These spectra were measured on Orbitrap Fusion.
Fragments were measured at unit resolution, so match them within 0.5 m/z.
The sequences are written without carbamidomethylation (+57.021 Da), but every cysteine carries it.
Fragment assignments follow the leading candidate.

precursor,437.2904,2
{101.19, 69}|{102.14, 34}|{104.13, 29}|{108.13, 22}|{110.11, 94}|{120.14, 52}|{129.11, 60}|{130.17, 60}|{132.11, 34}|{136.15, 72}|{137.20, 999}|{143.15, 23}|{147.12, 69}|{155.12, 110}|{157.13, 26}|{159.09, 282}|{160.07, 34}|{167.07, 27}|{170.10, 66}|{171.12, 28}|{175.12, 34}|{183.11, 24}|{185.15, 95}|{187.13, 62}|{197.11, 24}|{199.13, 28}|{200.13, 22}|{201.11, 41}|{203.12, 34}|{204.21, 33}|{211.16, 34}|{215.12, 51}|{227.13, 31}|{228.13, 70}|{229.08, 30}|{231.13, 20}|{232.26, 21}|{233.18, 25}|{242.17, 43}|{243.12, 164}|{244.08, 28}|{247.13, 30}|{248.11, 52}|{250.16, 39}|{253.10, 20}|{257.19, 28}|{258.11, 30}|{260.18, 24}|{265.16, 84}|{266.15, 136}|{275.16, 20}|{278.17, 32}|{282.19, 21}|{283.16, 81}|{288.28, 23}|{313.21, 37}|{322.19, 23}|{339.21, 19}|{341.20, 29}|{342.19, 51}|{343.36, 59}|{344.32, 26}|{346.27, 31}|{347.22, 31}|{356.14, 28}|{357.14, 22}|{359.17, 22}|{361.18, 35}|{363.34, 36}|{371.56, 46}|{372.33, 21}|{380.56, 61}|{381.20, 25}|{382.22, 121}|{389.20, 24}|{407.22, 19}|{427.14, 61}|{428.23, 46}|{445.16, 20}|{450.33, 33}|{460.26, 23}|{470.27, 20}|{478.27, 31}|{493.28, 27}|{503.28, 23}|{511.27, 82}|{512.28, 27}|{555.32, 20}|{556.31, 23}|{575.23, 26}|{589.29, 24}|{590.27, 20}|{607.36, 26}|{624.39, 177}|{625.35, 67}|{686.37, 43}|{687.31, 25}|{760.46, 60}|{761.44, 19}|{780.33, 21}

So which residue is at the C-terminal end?
K, that is, lysine.

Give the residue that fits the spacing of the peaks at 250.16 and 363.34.
They sit 113.18 apart, and that matches leucine or isoleucine (L/I) (residue mass 113.08).

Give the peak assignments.
y1+ = 155.12; y2+ = 283.16; y3+ = 382.22; y4+ = 511.27; y5+ = 624.39; y6+ = 760.46; b2+ = 250.16; b3+ = 363.34; y1-H2O+ = 137.20; y2-H2O+ = 265.16; y2-NH3+ = 266.15; y4-H2O+ = 493.28; y5-NH3+ = 607.36; b2-H2O+ = 232.26; b2-NH3+ = 233.18; b3-NH3+ = 346.27; y4+ M+1 = 512.28; y5+ M+1 = 625.35; y6+ M+1 = 761.44

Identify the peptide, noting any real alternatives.
LK(+8.01)LEVQK(+8.01)
How sure: very high, 99%

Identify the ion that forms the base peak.
The annotation at m/z 137.20 is y1-H2O+, which stands for the last residue (K), charge 1+ after loss of water.

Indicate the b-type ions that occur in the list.
b2 and b3.

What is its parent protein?
Cdc42-interacting protein 4 (TRIP10, Q15642), residues 457 to 463.